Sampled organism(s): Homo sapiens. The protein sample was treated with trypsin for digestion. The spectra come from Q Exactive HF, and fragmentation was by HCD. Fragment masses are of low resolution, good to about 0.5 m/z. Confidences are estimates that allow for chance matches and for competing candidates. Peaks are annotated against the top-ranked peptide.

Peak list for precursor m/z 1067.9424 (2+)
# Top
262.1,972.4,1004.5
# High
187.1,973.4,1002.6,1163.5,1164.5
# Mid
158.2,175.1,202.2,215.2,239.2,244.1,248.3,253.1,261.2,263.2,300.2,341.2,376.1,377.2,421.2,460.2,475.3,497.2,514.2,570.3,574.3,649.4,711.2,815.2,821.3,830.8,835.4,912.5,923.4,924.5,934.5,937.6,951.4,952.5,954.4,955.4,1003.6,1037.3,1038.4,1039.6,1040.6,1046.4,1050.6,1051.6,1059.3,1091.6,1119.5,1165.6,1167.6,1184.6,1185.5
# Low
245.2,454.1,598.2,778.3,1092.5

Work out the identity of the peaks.
* 175.1 = y1
* 262.1 = y2
* 377.2 = y3
* 514.2 = y4
* 835.4 = y7
* 972.4 = y8
* 1184.6 = y10
* 215.2 = b2
* 475.3 = b4
* 951.4 = b7
* 1163.5 = b9
* 158.2 = y1-NH3
* 244.1 = y2-H2O
* 497.2 = y4-NH3
* 954.4 = y8-H2O
* 955.4 = y8-NH3
* 1167.6 = y10-NH3
* 934.5 = b7-NH3
* 187.1 = a2
* 923.4 = a7
* 1059.3 = parent-H2O++
* 952.5 = b7 isotope
* 973.4 = y8 isotope
* 1164.5 = b9 isotope
* 1185.5 = y10 isotope

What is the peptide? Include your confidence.
TLMEC(cam)C(cam)RPDHGYTHDSR
Certainty: almost certain, 99%

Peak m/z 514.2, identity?
That's y4 at m/z 514.2, in other words the last 4 residues (HDSR), charge 1+.

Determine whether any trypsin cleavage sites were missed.
Zero.

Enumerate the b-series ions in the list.
b2, b4, b7 and b9.

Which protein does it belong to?
E3 ubiquitin-protein ligase TRIP12 (TRIP12, Q14669), residues 1878 to 1894.